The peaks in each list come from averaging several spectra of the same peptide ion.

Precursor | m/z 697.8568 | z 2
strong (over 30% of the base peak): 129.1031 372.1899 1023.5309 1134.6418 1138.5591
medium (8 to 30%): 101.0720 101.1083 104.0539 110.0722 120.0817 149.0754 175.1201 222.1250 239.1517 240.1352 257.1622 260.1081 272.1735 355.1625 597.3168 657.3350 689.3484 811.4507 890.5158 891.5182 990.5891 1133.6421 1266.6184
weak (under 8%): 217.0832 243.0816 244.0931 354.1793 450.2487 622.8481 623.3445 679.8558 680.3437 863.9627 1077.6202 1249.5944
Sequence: KQDPDTLFFQR
Assignment confidence: almost certain, 99%
Other contenders: none found
Mods: none
Elemental formula: C63H95N17O19
Calculated mass: 1393.6990 Da
Intensity explained: 54%
Taxon: Escherichia coli
Fragment assignments: imm(Q) (101.0720); a1 (101.1083); imm(F) (120.0817); y1 (175.1201); int DT (217.0832); b2-H2O (239.1517); b2-NH3 (240.1352); int QD (244.0931); b2 (257.1622); b3-H2O (354.1793); b3-NH3 (355.1625); b3 (372.1899); y3 (450.2487); y4 (597.3168); prec-NH3²⁺ (689.3484); y6 (811.4507); y8 (1023.5309); y9 (1138.5591); y10-NH3 (1249.5944); y10 (1266.6184)

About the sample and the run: The sample is from Escherichia coli. MS2 fragmentation method: HCD.